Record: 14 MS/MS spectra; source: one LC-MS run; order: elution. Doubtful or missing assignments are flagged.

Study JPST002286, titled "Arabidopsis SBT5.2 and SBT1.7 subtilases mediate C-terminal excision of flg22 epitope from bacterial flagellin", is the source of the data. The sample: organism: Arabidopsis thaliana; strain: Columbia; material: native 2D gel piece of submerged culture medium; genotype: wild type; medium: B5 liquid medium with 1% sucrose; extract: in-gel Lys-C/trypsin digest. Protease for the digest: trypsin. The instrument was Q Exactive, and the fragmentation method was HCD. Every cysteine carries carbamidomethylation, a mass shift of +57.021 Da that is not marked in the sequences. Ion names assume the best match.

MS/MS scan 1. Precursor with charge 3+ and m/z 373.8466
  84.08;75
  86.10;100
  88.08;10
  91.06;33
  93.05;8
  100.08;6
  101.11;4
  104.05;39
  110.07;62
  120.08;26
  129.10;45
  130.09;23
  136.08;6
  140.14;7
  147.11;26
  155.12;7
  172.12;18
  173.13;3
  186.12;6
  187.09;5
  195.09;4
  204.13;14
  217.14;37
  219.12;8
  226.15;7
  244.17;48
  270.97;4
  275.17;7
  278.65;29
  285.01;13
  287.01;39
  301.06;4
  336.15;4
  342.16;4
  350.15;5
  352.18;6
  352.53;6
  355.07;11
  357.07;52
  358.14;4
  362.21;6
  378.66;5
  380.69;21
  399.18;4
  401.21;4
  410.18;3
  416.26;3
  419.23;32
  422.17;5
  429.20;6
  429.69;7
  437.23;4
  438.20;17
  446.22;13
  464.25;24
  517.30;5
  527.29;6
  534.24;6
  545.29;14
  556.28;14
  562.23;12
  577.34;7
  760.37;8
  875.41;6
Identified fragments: no assignments
ID: unassigned
Neutral mass: 1118.518 Da
Part of the spectrum fits: M[Oxidation]VIGFHGSAGK/3 at m/z 373.86, with y(1)+ 147.11, y(2)+ 204.13, y(3)+ 275.17, y(4)+ 362.21, y(5)+ 419.23, y(6)+ 556.28, y(8)+ 760.37

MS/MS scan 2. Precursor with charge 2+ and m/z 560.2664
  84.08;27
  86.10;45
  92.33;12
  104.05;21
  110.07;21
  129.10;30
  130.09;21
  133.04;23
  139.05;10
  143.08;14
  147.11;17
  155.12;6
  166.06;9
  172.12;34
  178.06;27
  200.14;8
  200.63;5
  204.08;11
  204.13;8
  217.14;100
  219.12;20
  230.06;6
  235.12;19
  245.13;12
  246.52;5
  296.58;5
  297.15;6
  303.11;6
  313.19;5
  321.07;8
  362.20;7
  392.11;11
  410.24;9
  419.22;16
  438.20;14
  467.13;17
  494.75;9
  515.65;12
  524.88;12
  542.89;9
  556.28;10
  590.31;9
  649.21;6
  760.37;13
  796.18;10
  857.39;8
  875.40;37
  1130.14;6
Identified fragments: no assignments
ID: unknown
Neutral mass: 1118.518 Da

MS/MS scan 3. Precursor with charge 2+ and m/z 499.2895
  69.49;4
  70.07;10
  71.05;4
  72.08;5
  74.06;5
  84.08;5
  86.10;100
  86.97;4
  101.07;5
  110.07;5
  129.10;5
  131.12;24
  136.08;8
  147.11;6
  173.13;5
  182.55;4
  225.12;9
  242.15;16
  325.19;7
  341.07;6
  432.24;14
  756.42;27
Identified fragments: no assignments
ID: no reliable match
Neutral mass: 996.564 Da

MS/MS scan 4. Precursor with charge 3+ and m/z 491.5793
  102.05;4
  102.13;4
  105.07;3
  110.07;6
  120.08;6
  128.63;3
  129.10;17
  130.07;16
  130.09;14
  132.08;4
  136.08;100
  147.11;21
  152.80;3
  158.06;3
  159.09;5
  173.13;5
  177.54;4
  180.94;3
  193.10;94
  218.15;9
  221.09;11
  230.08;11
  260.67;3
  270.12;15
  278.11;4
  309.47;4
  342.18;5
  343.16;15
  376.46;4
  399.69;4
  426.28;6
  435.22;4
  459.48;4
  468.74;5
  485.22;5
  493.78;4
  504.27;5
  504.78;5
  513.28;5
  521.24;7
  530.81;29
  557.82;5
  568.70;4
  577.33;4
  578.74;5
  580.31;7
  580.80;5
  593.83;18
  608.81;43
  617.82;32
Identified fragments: no assignments
ID: not identified
Neutral mass: 1471.716 Da

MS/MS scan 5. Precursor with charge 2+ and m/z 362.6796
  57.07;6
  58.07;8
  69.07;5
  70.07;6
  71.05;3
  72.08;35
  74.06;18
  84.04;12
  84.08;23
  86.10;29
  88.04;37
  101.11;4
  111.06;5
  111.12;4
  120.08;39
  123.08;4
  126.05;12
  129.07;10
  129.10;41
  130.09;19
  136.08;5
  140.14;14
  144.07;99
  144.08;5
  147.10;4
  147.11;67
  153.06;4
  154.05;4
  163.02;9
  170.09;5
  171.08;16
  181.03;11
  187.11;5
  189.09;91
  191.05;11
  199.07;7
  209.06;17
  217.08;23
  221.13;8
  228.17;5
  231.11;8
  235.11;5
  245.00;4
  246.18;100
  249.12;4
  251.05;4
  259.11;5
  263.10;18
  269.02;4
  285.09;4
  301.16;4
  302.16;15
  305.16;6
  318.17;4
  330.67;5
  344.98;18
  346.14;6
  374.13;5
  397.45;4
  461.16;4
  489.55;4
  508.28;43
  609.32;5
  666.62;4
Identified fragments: no assignments
ID: unassigned
Neutral mass: 723.345 Da

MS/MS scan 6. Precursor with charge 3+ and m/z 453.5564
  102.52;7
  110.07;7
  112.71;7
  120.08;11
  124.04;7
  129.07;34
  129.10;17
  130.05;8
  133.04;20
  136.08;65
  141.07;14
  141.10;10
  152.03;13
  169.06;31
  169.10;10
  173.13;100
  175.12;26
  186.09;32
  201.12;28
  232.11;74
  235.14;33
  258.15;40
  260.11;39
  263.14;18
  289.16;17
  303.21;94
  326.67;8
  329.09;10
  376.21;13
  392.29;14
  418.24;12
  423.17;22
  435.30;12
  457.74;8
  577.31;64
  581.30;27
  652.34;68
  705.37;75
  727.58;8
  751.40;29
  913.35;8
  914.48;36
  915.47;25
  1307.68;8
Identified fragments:
mz,ion
175.12,y(1)+ +R
303.21,y(2)+ +K
418.24,y(3)+ +D
581.30,y(4)+ +Y
652.34,y(5)+ +A
326.67,y(5)++
751.40,y(6)+ +V
376.21,y(6)++
914.48,y(7)+ +Y
457.74,y(7)++
186.09,b(2)+ +GQ
169.06,b(2)-NH3+
329.09,b(3)-NH3+
423.17,internal CVY
133.04,immonium C(cam)
136.08,immonium Y
ID: GQCVYVAYDKR (confidence 99%)
Modified residues: only the fixed ones | Mass error: +1.8 ppm | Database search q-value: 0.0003 | Neutral mass: 1357.647 Da

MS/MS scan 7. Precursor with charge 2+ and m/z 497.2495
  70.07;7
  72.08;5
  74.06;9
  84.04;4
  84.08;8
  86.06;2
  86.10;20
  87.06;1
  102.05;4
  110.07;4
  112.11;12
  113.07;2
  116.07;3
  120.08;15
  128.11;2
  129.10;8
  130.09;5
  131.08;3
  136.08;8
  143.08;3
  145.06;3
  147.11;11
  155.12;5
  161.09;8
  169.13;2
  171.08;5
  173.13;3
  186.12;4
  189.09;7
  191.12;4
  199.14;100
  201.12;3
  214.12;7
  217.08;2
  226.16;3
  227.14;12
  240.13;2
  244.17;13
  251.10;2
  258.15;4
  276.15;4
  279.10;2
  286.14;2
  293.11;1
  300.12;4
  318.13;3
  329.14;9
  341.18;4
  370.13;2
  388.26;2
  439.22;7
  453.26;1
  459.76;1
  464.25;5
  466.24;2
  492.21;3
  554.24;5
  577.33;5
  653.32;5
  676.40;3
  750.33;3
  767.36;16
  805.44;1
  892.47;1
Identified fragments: no assignments
ID: no reliable match
Neutral mass: 992.484 Da
Part of the spectrum fits: TSEVIGYPK/2 at m/z 497.26, with y(1)+ 147.11, b(2)+ 189.09, y(2)+ 244.17, b(3)+ 318.13, y(4)+ 464.25, y(5)+ 577.33, y(6)+ 676.40, y(7)+ 805.44

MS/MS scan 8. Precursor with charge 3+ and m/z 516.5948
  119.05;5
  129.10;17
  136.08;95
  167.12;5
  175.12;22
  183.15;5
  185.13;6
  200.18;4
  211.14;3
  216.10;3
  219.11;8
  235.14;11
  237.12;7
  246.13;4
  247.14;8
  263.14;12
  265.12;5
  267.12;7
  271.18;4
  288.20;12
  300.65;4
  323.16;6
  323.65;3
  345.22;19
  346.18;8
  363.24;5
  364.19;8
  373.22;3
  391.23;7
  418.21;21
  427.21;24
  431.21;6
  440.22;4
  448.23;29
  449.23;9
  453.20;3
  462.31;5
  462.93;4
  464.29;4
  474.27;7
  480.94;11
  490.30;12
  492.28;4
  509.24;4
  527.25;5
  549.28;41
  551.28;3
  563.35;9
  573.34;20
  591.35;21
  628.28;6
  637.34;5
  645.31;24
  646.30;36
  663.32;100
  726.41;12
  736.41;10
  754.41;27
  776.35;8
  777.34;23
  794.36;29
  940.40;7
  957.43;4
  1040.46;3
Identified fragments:
mz,ion
175.12,y(1)+ +R
288.20,y(2)+ +I
448.23,y(3)+ +C
549.28,y(4)+ +T
663.32,y(5)+ +N
794.36,y(6)+ +M
957.43,y(7)+ +Y
391.23,b(3)+ +KVY
490.30,b(4)+ +V
591.35,b(5)+ +T
754.41,b(6)+ +Y
271.18,y(2)-NH3+
431.21,y(3)-NH3+
645.31,y(5)-H2O+
646.30,y(5)-NH3+
323.16,y(5)-H2O++
323.65,y(5)-NH3++
776.35,y(6)-H2O+
777.34,y(6)-NH3+
940.40,y(7)-NH3+
1040.46,y(8)-H2O+
211.14,b(2)-NH3+
373.22,b(3)-H2O+
573.34,b(5)-H2O+
736.41,b(6)-H2O+
200.18,a(2)+
363.24,a(3)+
462.31,a(4)+
563.35,a(5)+
726.41,a(6)+
216.10,internal NT
235.14,internal VY-CO
237.12,internal TY-CO
263.14,internal VY
265.12,internal TY
346.18,internal YVT-H2O
364.19,internal YVT
527.25,internal YVTY
136.08,immonium Y
ID: KVYVTYMNTCIR (confidence 99%)
Modified residues: only the fixed ones | Mass error: -0.7 ppm | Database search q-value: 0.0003 | Neutral mass: 1546.763 Da

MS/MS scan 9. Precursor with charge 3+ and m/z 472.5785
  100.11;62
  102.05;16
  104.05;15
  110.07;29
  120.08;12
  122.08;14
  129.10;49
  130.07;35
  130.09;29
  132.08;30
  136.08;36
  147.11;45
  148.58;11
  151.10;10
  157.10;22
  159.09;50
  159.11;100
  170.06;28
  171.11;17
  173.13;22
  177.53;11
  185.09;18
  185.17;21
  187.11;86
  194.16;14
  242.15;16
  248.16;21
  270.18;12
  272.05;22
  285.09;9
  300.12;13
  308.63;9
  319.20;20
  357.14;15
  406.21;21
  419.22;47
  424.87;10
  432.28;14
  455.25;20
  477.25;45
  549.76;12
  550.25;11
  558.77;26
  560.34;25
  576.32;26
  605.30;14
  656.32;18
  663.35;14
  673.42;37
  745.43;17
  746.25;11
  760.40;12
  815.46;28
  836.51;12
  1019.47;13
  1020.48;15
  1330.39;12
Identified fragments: no assignments
ID: not identified
Neutral mass: 1414.714 Da

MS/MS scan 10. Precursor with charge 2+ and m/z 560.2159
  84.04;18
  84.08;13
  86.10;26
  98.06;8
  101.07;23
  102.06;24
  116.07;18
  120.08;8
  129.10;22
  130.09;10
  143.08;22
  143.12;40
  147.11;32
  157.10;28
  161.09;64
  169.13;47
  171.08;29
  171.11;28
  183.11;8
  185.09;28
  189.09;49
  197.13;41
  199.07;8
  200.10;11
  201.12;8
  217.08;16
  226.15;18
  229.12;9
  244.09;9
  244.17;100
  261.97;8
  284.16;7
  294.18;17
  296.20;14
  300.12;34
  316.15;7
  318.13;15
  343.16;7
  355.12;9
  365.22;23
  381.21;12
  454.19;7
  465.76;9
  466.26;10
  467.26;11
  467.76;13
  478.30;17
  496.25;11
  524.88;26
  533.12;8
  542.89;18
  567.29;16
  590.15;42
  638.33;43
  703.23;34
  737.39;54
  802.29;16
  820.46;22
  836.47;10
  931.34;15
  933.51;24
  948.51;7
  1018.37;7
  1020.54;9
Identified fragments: no assignments
ID: no reliable match
Neutral mass: 1118.417 Da

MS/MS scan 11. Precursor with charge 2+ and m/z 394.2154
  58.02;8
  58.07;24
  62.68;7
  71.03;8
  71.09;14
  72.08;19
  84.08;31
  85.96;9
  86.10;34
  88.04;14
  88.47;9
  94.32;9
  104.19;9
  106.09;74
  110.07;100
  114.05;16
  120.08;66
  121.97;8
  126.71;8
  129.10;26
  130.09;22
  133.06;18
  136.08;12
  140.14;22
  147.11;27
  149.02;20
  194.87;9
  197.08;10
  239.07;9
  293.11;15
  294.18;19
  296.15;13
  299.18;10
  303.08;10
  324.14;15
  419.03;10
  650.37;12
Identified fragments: no assignments
ID: no reliable match
Neutral mass: 786.416 Da

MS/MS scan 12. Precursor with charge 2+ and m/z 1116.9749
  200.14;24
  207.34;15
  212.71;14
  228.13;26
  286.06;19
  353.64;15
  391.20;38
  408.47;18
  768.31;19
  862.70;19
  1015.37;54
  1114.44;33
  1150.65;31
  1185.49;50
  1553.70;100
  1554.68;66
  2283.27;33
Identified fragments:
mz,ion
768.31,y(6)+
1015.37,y(8)+ +SC
1114.44,y(9)+ +V
1185.49,y(10)+ +A
1553.70,y(14)+
228.13,b(2)+ +NL
391.20,b(3)+ +Y
200.14,a(2)+
ID: NLYCEPASLAVSCSSMQCR (confidence 90%)
Modified residues: only the fixed ones | Mass error: -3.6 ppm | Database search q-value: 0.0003 | Neutral mass: 2231.935 Da

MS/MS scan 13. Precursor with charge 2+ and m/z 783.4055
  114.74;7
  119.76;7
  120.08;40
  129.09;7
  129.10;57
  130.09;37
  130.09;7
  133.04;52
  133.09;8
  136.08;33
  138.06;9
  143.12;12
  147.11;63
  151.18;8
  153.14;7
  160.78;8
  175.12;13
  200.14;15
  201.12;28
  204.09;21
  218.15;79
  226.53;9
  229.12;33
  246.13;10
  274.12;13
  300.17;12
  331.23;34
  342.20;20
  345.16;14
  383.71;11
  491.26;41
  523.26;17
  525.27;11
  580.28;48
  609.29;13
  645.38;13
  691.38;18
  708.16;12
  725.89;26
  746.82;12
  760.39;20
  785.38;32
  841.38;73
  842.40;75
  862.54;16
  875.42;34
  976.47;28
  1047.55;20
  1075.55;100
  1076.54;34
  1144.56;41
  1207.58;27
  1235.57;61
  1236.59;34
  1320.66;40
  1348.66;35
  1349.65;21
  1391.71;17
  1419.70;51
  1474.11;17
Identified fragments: no assignments
ID: no confident match
Neutral mass: 1564.796 Da

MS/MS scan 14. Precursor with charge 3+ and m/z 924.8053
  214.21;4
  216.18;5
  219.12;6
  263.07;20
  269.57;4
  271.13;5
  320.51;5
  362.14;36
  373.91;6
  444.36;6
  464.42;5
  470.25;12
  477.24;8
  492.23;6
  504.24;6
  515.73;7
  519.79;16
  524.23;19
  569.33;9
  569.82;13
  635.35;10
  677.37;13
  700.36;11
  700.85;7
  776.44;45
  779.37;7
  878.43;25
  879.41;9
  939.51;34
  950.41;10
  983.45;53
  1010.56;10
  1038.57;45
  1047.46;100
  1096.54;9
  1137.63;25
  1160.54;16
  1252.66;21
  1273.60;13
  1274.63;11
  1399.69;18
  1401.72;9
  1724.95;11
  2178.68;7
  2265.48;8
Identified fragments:
mz,ion
950.41,y(8)+
1047.46,y(9)+ +P
524.23,y(9)++
1160.54,y(10)+ +L
635.35,b(11)++
983.45,y(9)-CH4SO+
492.23,y(9)-CH4SO++
1096.54,y(10)-CH4SO+
677.37,b(6)-NH3+
776.44,b(7)-NH3+
939.51,b(8)-NH3+
470.25,b(8)-NH3++
1038.57,b(9)-NH3+
519.79,b(9)-NH3++
1137.63,b(10)-NH3+
569.33,b(10)-NH3++
1252.66,b(11)-NH3+
477.24,internal YVVD
569.82,b(10)-NH3++ 13C
ID: QQRPLAVYVVDMVLLPGEM[Oxidation]FGEHK (confidence 60%); alternatively none of these (confidence 40%)
Neutral mass: 2771.394 Da